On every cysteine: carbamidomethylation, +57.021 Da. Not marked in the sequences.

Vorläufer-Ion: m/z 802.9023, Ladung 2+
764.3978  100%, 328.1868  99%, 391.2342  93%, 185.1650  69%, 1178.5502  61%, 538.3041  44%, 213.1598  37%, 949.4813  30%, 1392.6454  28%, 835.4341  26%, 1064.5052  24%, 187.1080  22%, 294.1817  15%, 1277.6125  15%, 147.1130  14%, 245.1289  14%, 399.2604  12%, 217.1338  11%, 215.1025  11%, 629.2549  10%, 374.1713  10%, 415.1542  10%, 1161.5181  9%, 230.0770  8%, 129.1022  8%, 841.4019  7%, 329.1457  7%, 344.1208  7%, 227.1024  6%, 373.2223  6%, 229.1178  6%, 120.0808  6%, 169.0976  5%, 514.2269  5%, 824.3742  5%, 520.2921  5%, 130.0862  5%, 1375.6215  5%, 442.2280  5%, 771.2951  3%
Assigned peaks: imm. F (120.0808), y1-H2O (129.1022), y1-NH3 (130.0862), y1 (147.1130), int. AP (169.0976), a2 (185.1650), int. DV-CO (187.1080), b2 (213.1598), int. DV (215.1025), int. FP-CO (217.1338), int. PE (227.1024), int. LD (229.1178), int. ND (230.0770), int. FP (245.1289), y2 (294.1817), b3 (328.1868), int. DVN (329.1457), int. NDN (344.1208), y3-H2O (373.2223), int. PEF (374.1713), y3 (391.2342), int. NDNA (415.1542), int. LDVN (442.2280), y4-H2O (520.2921), y4 (538.3041), y6 (764.3978), b8-NH3 (824.3742), y7 (835.4341), b8 (841.4019), y8 (949.4813), y9 (1064.5052), y10-NH3 (1161.5181), y10 (1178.5502), y11 (1277.6125), y12-NH3 (1375.6215), y12 (1392.6454)
Matches:
1. VLDVNDNAPEFPFK (prob. 0.99)
Modified residues: none
Precursor error: +1.1 ppm
Intensity explained: 96%
Bonds covered: 11 of 13
Measured neutral mass: 1603.790 Da
Residues whose order the peaks leave open: V1-L2, P9-E10

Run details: The sample is from Homo sapiens. Peptides were fragmented with HCD.